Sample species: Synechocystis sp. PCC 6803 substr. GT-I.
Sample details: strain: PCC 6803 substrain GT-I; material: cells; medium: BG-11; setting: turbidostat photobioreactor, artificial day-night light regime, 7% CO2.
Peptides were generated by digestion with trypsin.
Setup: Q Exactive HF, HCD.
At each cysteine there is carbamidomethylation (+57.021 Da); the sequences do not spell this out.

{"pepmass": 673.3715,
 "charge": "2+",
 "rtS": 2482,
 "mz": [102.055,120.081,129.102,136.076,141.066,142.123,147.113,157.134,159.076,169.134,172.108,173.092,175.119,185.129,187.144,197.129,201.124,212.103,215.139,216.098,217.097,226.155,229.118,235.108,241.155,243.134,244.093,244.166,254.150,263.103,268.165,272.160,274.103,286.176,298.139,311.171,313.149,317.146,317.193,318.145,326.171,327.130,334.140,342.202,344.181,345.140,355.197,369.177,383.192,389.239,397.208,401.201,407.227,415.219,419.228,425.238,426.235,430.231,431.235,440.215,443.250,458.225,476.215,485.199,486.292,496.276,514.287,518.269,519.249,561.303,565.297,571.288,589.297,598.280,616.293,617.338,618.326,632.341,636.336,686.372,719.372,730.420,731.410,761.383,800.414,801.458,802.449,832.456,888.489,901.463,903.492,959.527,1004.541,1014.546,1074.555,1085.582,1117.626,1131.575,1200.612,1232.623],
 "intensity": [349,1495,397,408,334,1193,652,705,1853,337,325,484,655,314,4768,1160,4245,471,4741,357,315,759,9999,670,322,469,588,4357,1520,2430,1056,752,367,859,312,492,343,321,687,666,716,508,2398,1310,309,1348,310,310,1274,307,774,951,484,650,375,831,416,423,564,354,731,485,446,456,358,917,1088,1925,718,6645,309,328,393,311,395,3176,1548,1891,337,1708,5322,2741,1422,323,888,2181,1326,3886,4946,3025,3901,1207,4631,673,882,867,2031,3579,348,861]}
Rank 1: VEITAISAPGYPK, high, 99%
Formula: C62H100N14O19
Calculated monoisotopic mass: 1344.7289 Da
Explained intensity: 46%
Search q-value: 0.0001
Observed mass: 1344.728 Da
Residues the ladder does not order: V1-E2, P9-G10
Peak identities: {"b2": 229.12, "y5": 561.30, "y7": 719.37, "y10": 1004.54, "y2": 244.17, "a2": 201.12, "y9": 903.49, "y8": 832.46, "y11": 1117.63, "y6": 632.34, "internal-AIS-H2O": 254.15, "b3": 342.20, "b5": 514.29, "internal-ITA-H2O": 268.17, "b5-H2O": 496.28, "internal-ITA": 286.18, "b4-H2O": 425.24, "y2-H2O": 226.16, "internal-AIS": 272.16, "b4": 443.25, "internal-EIT-H2O": 326.17, "internal-PGY": 318.15, "y1": 147.11, "internal-EITA": 415.22, "y3": 407.23, "immonium Y": 136.08, "y1-H2O": 129.10, "a5": 486.29, "immonium E": 102.06, "internal-SAPG": 313.15, "internal-EIT": 344.18}
Probably co-isolated: FDAITNPAELEK (2+, m/z 674.34): b2 263.10, b3 334.14, y3 389.24, y6 686.37, y7 800.41, y8 901.46, y9 1014.55, y10 1085.58, y11 1200.61